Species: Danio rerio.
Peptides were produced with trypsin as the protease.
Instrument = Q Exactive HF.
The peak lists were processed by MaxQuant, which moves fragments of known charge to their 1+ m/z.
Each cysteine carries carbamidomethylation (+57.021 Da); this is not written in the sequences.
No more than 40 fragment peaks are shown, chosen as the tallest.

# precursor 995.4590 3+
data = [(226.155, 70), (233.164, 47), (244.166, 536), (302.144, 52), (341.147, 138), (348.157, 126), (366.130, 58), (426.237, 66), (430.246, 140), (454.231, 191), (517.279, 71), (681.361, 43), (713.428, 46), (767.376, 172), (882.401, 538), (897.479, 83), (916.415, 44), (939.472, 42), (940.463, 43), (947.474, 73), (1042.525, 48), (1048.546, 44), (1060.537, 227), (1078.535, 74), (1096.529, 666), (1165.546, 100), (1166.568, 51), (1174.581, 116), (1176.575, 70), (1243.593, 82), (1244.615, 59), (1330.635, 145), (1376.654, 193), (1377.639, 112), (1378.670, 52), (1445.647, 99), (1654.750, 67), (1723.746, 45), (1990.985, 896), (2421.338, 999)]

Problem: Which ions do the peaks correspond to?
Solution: [(244.166, "y2 +PK"), (430.246, "y3 +W"), (517.279, "y4 +S"), (767.376, "y6 +SY"), (882.401, "y7 +D"), (1096.529, "y9 +TL"), (1243.593, "y10 +F"), (1330.635, "y11 +S"), (1445.647, "y12 +D"), (1723.746, "y14 +DY"), (348.157, "b3 +EAF"), (897.479, "b8"), (1060.537, "b9 +Y"), (1174.581, "b10 +N"), (1376.654, "b12 +SD"), (1654.750, "b14 +YD"), (226.155, "y2-18"), (1078.535, "y9-18"), (1042.525, "b9-18"), (1244.615, "b11-17"), (366.130, "int. SDY")]

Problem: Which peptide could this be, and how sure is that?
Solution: EAFILSHVYNSDYDSFTLDSYSWPK, very high

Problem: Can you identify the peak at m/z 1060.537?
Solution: Ion: b9. m/z: 1060.537. Corresponds to the first 9 residues (EAFILSHVY), charge 1+.